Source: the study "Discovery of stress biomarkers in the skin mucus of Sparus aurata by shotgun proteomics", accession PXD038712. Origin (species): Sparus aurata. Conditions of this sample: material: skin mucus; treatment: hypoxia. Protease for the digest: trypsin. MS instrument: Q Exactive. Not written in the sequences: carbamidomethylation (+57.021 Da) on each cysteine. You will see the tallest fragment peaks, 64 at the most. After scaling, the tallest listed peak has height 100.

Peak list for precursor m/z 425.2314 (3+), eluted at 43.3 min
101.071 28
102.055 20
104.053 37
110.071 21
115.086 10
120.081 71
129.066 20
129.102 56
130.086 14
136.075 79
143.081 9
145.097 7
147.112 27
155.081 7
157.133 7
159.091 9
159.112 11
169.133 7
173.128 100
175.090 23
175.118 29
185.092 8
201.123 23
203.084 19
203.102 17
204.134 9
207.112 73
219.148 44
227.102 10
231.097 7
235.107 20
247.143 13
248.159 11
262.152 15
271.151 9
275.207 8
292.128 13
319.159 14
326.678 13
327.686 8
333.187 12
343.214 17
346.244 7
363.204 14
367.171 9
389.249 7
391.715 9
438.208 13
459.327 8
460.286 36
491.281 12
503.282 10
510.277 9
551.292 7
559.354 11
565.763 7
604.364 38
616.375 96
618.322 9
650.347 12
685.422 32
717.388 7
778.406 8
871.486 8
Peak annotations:
147.112	y1 +K
275.207	y2 +K
346.244	y3 +A
459.327	y4 +I
685.422	y6 +PE
343.214	y6(2+)
871.486	y8 +AD
201.123	b2 +SL
129.102	y1-18
130.086	y1-17
173.128	a2
102.055	immonium E
104.053	immonium M
Best hit: SLMAADPEIAKK
Match probability: 99%
Modified residues: none; Molecular formula: C55H96N14O18S; Explained intensity: 27%; Cleavages seen: 7 of 11; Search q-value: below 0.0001; Source protein: Plakophilin 1 (PKP1, A0A671YI06); Taxon: Sparus aurata; Precursor neutral mass: 1272.672 Da
Probable second peptide in the scan: AYGVALTR, 2+, precursor 425.74. Ions: y1 175.118, b2 235.107, b3 292.128, y3 389.249, y4 460.286, y5 559.354, y6 616.375